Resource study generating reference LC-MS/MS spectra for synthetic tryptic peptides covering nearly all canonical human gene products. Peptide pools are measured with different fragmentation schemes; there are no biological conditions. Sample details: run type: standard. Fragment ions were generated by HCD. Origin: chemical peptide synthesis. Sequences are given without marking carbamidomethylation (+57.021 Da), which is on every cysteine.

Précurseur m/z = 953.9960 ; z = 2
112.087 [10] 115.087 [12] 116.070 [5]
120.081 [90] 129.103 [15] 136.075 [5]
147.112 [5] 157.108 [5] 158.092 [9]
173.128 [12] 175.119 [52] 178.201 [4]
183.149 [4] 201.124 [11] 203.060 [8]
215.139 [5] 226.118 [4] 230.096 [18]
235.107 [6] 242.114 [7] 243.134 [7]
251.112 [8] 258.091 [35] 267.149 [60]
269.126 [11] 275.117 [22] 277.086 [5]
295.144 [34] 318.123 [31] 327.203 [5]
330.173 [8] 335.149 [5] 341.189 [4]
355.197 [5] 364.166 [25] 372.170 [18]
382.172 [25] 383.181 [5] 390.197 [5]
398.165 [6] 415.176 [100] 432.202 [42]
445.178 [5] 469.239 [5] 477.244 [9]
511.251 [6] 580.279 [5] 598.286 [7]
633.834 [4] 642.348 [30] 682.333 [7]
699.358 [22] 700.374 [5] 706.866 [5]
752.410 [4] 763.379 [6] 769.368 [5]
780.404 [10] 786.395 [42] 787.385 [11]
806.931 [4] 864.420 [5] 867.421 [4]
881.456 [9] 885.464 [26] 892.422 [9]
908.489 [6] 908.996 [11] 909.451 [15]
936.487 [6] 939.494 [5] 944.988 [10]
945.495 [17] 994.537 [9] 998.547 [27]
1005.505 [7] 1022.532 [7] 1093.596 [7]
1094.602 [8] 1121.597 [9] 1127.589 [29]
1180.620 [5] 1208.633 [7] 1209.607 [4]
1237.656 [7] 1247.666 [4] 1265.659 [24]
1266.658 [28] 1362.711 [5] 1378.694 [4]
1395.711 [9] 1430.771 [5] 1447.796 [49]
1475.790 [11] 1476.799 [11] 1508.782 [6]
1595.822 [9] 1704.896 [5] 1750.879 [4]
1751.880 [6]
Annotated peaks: 175.119 is y1 +R; 335.149 is y2 +C; 432.202 is y3 +P; 642.348 is y5 +PL; 699.358 is y6 +G; 786.395 is y7 +S; 885.464 is y8 +V; 998.547 is y9 +L; 1127.589 is y10 +E; 706.866 is y12^2+ +ER; 806.931 is y14^2+ +SL; 295.144 is b2 +FF; 382.172 is b3 +S; 780.404 is b6 +LER; 909.451 is b7 +E; 1022.532 is b8 +L; 1121.597 is b9 +V; 1208.633 is b10 +S; 1265.659 is b11 +G; 1362.711 is b12 +P; 1475.790 is b13 +L; 157.108 is y1-18; 158.092 is y1-17; 318.123 is y2-17; 415.176 is y3-17; 682.333 is y6-17; 769.368 is y7-17; 1266.658 is y11-17; 633.834 is y11-17^2+; 1395.711 is y12-17; 1508.782 is y13-17; 1595.822 is y14-17; 364.166 is b3-18; 477.244 is b4-18; 763.379 is b6-17; 892.422 is b7-17; 1005.505 is b8-17; 267.149 is a2; 752.410 is a6; 881.456 is a7; 994.537 is a8; 1237.656 is a11; 1447.796 is a13; 944.988 is prec-18^2+; 945.495 is prec-17^2+; 173.128 is internal SL-28; 201.124 is internal SL; 215.139 is internal LE-28; 230.096 is internal PC-28; 235.107 is internal FS; 242.114 is internal SGP; 243.134 is internal LE; 258.091 is internal PC; 355.197 is internal SGPL; 112.087 is immonium R-17; 120.081 is immonium F; 1476.799 is b13 13C
Match: FFSLERELVSGPLPCR
Confidence in the match: 0.99
Mods: only the fixed ones | Calculated mass: 1905.9771 Da | Precursor error: +0.2 ppm | Observed mass: 1905.977 Da | Order taken from the database: E5-R6